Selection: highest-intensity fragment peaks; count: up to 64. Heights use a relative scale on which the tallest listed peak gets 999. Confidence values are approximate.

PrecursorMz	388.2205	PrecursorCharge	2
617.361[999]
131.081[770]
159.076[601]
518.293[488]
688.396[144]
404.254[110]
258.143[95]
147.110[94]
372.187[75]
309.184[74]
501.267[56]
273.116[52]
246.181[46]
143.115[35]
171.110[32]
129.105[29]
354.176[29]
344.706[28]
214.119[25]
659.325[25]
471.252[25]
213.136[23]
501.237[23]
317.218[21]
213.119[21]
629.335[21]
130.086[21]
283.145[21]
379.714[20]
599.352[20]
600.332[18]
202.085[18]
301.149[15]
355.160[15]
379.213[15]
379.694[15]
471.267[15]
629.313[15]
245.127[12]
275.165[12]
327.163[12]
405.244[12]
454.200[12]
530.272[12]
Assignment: SAVNSAVK (0.99)
PTMs: none
Molecular formula: C32H58N10O12
Theoretical neutral mass: 774.4236 Da
Error: +3.7 ppm
Intensity explained: 93%
Neutral mass: 774.426 Da
Matched peaks:
129.11 y1-H2O
130.09 y1-NH3
131.08 a2
143.12 internal AV-CO
147.11 y1
159.08 b2
171.11 internal AV
202.09 internal NS
214.12 internal VN
246.18 y2
258.14 b3
273.12 internal NSA
301.15 internal VNS
309.18 y6^2+
317.22 y3
344.71 y7^2+
354.18 b4-H2O
355.16 b4-NH3
372.19 b4
379.21 parent-H2O^2+
404.25 y4
501.27 y5-NH3
518.29 y5
599.35 y6-H2O
600.33 y6-NH3
617.36 y6
688.40 y7

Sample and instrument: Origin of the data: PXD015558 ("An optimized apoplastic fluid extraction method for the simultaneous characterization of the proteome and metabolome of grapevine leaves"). Sample organism: Vitis vinifera. Apoplastic fluid from vacuum-infiltrated leaves; proteins precipitated with ammonium acetate in methanol, separated by 1D gel into two fractions, in-gel trypsin digestion; nanoLC425 Eksigent coupled to a TripleTOF 6600, search against NCBI Vitis vinifera. Sample conditions: material: leaf apoplastic fluid; extract: apoplastic proteins, methanol/ammonium acetate precipitated, in-gel trypsin digest. Digestion enzyme: trypsin. The instrument in this experiment was TripleTOF 6600.